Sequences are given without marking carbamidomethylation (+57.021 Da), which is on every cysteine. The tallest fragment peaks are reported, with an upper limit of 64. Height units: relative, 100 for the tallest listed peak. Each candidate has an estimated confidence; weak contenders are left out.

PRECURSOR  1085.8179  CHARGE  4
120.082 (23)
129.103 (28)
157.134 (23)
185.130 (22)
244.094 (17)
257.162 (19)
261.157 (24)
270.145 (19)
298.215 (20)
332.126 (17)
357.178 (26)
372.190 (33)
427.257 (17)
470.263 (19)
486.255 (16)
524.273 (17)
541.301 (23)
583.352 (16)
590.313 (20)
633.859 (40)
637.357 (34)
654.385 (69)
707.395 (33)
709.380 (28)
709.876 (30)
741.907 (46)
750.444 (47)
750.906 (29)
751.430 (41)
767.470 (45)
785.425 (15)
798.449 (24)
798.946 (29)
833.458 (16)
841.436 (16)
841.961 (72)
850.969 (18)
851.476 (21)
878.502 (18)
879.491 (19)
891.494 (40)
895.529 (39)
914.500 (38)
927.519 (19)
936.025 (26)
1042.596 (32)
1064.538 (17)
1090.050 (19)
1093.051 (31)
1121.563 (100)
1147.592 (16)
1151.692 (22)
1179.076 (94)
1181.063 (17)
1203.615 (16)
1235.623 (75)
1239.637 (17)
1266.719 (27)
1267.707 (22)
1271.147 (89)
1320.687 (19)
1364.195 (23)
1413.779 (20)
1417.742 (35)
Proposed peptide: AIIENLIQKQDFSLSVALDGGSM(+15.99)LVTYPYDKPVQTVENK, near certain, 99%
Formula: C194H311N47O63S; Calculated monoisotopic mass: 4339.2298 Da; Error: +2.9 ppm; Matched intensity: 86%; Measured neutral mass: 4339.242 Da; Order not fixed by the main ion series: A1-I2, K9-Q10, S22-V25, T26-Y27, Y29-D30, P32-Q34, T35-E37, N38-K39
Peak assignments:
120.082 (23) immonium F
129.103 (28) y_1-H2O
157.134 (23) a_2
185.130 (22) b_2
244.094 (17) internal-EN
257.162 (19) internal-QK
261.157 (24) y_2
270.145 (19) ?
298.215 (20) b_3
332.126 (17) ?
357.178 (26) internal-IEN
372.190 (33) y_3-H2O
427.257 (17) b_4
470.263 (19) internal-IIEN
486.255 (16) ?
524.273 (17) b_5-NH3
541.301 (23) b_5
583.352 (16) ?
590.313 (20) y_5
633.859 (40) b_11++
637.357 (34) b_6-NH3
654.385 (69) b_6
707.395 (33) b_12++
709.380 (28) y_12++
709.876 (30) y_12++ isotope
741.907 (46) b_13-H2O++
750.444 (47) b_7-NH3
750.906 (29) b_13++
751.430 (41) ?
767.470 (45) b_7
785.425 (15) ?
798.449 (24) b_14-H2O++
798.946 (29) b_14-NH3++
833.458 (16) ?
841.436 (16) y_14++
841.961 (72) b_15-H2O++
850.969 (18) b_15++
851.476 (21) b_15++ isotope
878.502 (18) b_8-NH3
879.491 (19) ?
891.494 (40) b_16-H2O++
895.529 (39) b_8
914.500 (38) y_8
927.519 (19) ?
936.025 (26) b_17++
1042.596 (32) y_9
1064.538 (17) y_18++
1090.050 (19) ?
1093.051 (31) y_19++
1121.563 (100) y_20++
1147.592 (16) ?
1151.692 (22) b_10
1179.076 (94) y_21++
1181.063 (17) ?
1203.615 (16) y_22-CH4SO++
1235.623 (75) y_22++
1239.637 (17) ?
1266.719 (27) b_11
1267.707 (22) ?
1271.147 (89) y_23++
1320.687 (19) y_11
1364.195 (23) y_25++
1413.779 (20) b_12
1417.742 (35) y_12

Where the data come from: The sample analysed here came from Homo sapiens. The proteins had been digested by trypsin. Fragmentation used: HCD.